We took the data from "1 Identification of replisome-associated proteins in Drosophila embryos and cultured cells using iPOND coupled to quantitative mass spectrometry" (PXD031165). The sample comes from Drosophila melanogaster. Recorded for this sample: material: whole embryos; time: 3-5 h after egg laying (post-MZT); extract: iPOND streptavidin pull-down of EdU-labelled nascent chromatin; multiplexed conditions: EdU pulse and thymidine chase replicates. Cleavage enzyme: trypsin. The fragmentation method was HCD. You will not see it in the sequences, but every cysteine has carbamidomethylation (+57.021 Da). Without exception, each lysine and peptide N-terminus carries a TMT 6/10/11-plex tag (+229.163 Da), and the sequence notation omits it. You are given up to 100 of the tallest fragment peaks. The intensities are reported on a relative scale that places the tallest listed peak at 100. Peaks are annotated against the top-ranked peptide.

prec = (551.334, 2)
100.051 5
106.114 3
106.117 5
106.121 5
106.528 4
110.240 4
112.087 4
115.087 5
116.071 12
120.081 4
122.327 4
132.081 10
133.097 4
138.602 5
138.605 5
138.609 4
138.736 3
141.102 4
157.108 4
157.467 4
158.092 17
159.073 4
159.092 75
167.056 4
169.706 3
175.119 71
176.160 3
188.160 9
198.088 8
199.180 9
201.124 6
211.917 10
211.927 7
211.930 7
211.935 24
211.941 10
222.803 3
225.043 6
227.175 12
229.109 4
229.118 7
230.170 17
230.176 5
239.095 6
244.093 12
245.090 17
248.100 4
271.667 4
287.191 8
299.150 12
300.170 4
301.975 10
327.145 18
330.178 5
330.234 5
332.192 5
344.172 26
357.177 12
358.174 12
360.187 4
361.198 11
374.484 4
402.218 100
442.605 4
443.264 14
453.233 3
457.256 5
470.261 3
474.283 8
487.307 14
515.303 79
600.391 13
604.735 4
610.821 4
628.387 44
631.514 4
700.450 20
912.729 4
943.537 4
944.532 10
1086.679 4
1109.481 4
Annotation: y1 +R 175.119, y2 +W 361.198, y3 +I 474.283, y5 +II 700.450, b1 +G 287.191, b2 +D 402.218, b3 +I 515.303, b4 +I 628.387, y1-H2O 157.108, y1-NH3 158.092, y2-NH3 344.172, y3-NH3 457.256, a3 487.307, a4 600.391, II-CO internal 199.180, DI-CO internal 201.124, II internal 227.175, DI internal 229.118, IW internal 300.170, imm. R-NH3 112.087, imm. W 159.092, intact tag 230.170
Likeliest peptide: GDIIIWR [99%]
Chemical formula: C49[13C]4H85N12[15N]O12; Monoisotopic mass: 1100.6545 Da; Cleavages seen: 6 of 6; Protein: EG:115C2.2 protein (Fbgn0001341;l(1)1bi protein) (EG:115C2.2, O77426); Position in protein: 945-951; Taxon: Drosophila melanogaster; Measured neutral mass: 1100.653 Da